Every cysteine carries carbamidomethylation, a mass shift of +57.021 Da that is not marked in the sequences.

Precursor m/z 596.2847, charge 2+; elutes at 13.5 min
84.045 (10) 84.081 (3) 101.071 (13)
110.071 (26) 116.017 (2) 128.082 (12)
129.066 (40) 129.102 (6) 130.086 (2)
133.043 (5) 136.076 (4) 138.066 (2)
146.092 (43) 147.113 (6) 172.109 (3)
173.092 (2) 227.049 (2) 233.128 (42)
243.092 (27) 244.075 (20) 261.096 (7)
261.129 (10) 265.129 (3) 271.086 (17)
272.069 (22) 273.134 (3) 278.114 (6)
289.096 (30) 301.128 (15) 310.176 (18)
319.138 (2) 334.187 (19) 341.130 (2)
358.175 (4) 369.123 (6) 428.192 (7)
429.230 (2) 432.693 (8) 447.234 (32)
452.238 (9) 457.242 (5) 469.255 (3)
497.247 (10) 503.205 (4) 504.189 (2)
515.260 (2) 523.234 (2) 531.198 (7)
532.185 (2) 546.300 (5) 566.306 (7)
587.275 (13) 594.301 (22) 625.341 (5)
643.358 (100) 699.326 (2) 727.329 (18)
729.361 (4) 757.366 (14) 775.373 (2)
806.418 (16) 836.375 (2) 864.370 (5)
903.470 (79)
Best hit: QCPYPVHYK [high, 99%]
PTMs: only the fixed ones | Elemental formula: C55H78N14O14S | Calculated mass: 1190.5543 Da | Error: +0.5 ppm | Intensity explained: 67% | Cleavages seen: 7 of 8 | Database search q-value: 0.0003 | Specificity: one end was not made by the enzyme | Order taken from the database: Q1-C2
Fragment annotation: y1 = 147.113, y2 = 310.176, y3 = 447.234, y4 = 546.300, y5 = 643.358, y6 = 806.418, y7 = 903.470, y7++ = 452.238, b2 = 289.096, b8++ = 523.234, y1-H2O = 129.102, y1-NH3 = 130.086, b2-H2O = 271.086, b2-NH3 = 272.069, b3-NH3 = 369.123, b4-H2O = 531.198, b4-NH3 = 532.185, b6-H2O = 727.329, b7-H2O = 864.370, b7-H2O++ = 432.693, a1 = 101.071, precursor-H2O++ = 587.275, internal HY-CO = 273.134, internal HY = 301.128, internal PVH = 334.187, internal PYP = 358.175, internal PYPV = 457.242, internal YPVH = 497.247, internal PYPVH = 594.301, internal PYPVHY = 757.366, immonium Q-NH3 = 84.045, immonium K-NH3 = 84.081, immonium H = 110.071, immonium C(cam) = 133.043, immonium Y = 136.076

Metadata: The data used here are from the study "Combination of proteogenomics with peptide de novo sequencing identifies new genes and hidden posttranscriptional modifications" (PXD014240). Species: Sordaria macrospora. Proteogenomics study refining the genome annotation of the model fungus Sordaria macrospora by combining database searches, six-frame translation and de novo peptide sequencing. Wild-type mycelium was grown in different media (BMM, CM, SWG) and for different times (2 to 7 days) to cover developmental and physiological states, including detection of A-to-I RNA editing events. Experimental condition: strain: R19027 (wild type); genotype: wild type; genome: PRJNA391581; material: mycelium; time: 7 days; medium: BMM liquid medium; method: trypsin digestion, pH 8. Proteolysis was carried out with trypsin.